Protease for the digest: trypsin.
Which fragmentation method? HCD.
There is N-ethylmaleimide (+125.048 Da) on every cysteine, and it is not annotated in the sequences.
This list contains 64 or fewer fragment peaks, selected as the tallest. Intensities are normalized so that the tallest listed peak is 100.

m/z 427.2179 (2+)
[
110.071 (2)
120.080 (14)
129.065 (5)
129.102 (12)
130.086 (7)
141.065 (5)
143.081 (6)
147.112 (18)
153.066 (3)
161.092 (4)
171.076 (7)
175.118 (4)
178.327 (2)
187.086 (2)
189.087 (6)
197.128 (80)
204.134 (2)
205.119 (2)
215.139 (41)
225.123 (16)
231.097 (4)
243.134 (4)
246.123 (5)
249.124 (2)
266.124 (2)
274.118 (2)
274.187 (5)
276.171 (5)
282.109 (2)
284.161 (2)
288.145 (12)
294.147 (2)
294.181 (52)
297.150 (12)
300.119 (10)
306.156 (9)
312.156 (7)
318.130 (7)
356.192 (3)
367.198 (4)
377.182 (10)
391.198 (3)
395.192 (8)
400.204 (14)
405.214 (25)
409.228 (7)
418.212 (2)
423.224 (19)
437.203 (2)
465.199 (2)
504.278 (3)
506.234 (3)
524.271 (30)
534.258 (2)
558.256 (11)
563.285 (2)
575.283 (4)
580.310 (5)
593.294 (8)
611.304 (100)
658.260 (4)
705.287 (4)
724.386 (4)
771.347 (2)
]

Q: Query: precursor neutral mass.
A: Take the m/z, subtract 1.00728, multiply what remains by 2, and you get 852.421 Da.

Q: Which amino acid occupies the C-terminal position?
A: It is lysine (K).

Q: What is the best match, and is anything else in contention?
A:
- ELSTEFK	99%

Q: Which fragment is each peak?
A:
m/z 147.112: y1
m/z 294.181: y2
m/z 423.224: y3
m/z 524.271: y4
m/z 611.304: y5
m/z 306.156: y5²⁺
m/z 724.386: y6
m/z 243.134: b2
m/z 129.102: y1-H2O
m/z 130.086: y1-NH3
m/z 276.171: y2-H2O
m/z 405.214: y3-H2O
m/z 593.294: y5-H2O
m/z 297.150: y5-H2O²⁺
m/z 225.123: b2-H2O
m/z 312.156: b3-H2O
m/z 215.139: a2
m/z 418.212: prec-H2O²⁺
m/z 161.092: ST-CO internal
m/z 171.076: ST-H2O internal
m/z 189.087: ST internal
m/z 231.097: TE internal
m/z 300.119: STE-H2O internal
m/z 318.130: STE internal
m/z 465.199: STEF internal
m/z 120.080: immonium F